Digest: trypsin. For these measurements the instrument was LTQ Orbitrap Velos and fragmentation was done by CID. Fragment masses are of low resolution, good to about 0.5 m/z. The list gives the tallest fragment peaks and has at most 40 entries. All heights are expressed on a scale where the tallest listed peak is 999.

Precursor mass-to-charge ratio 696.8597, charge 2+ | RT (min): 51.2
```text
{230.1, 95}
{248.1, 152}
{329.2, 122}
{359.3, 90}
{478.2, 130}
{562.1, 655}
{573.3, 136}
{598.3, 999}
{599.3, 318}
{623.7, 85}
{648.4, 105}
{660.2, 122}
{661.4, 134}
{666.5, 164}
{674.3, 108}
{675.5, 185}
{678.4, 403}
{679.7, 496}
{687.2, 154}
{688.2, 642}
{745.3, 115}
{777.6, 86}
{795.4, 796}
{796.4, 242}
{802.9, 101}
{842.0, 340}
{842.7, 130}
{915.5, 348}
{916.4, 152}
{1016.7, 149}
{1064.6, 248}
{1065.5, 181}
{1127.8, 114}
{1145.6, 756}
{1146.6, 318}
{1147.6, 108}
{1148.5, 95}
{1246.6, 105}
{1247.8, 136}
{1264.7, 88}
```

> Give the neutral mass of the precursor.
Neutral mass: 1391.705 Da; formula: (m/z − 1.00728) × 2.

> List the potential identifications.
ATRPGDFGLTETK (firm, 99%)

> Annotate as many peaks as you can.
y2-H2O 230.1; y2 248.1; b3 329.2; y3-H2O 359.3; y4 478.2; y5-H2O or b11(2+) 573.3; b6 598.3; b6 iso1 599.3; y6 648.4; y12(2+) 661.4; prec-H2O(2+) 688.2; b7 745.3; y7 795.4; y7 iso1 796.4; b9 915.5; b9 iso1 916.4; b10 1016.7; y10 1064.6; y10 iso1 1065.5; b11 1145.6; b11 iso1 1146.6; b12 1246.6

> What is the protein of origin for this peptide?
TonB-dependent transporter Oar (oar, P38370), residues 405 to 417; the same sequence is also encoded elsewhere (other genes: 1).

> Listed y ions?
y2, y4, y6, y7, y10 and y12.

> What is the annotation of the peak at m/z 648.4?
That peak, m/z 648.4, is y6: the last 6 residues (GLTETK), charge 1+.